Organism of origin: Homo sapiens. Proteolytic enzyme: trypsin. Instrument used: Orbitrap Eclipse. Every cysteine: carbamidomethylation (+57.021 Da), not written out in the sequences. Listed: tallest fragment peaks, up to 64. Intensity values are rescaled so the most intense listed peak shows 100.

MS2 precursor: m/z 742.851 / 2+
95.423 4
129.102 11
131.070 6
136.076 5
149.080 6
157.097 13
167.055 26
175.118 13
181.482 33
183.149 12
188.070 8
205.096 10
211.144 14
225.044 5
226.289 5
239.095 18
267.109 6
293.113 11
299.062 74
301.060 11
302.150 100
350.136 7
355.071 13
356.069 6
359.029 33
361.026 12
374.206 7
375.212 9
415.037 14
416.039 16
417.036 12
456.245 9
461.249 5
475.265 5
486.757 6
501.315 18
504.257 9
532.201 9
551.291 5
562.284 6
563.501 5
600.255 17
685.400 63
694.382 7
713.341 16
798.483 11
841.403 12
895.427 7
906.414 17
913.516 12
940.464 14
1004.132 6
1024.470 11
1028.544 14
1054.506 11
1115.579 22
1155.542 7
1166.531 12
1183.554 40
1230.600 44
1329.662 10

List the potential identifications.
{"HGNQYIQVNEPW": "99%"}

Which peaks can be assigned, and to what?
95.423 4 ?
129.102 11 ?
131.070 6 ?
136.076 5 imm Y
149.080 6 ?
157.097 13 ?
167.055 26 ?
175.118 13 ?
181.482 33 ?
183.149 12 ?
188.070 8 ?
205.096 10 y1
211.144 14 ?
225.044 5 ?
226.289 5 ?
239.095 18 ?
267.109 6 ?
293.113 11 ?
299.062 74 ?
301.060 11 ?
302.150 100 y2
350.136 7 ?
355.071 13 ?
356.069 6 ?
359.029 33 ?
361.026 12 ?
374.206 7 ?
375.212 9 ?
415.037 14 ?
416.039 16 ?
417.036 12 ?
456.245 9 ?
461.249 5 ?
475.265 5 ?
486.757 6 ?
501.315 18 ?
504.257 9 ?
532.201 9 ?
551.291 5 ?
562.284 6 ?
563.501 5 ?
600.255 17 b5
685.400 63 ?
694.382 7 ?
713.341 16 b6
798.483 11 ?
841.403 12 b7
895.427 7 ?
906.414 17 ?
913.516 12 ?
940.464 14 b8
1004.132 6 ?
1024.470 11 ?
1028.544 14 ?
1054.506 11 b9
1115.579 22 ?
1155.542 7 ?
1166.531 12 b10-NH3
1183.554 40 b10
1230.600 44 ?
1329.662 10 ?

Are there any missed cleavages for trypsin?
No.

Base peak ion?
m/z 302.150 = y2; the last 2 residues (PW), charge 1+.

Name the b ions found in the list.
b5, b6, b7, b8, b9 and b10.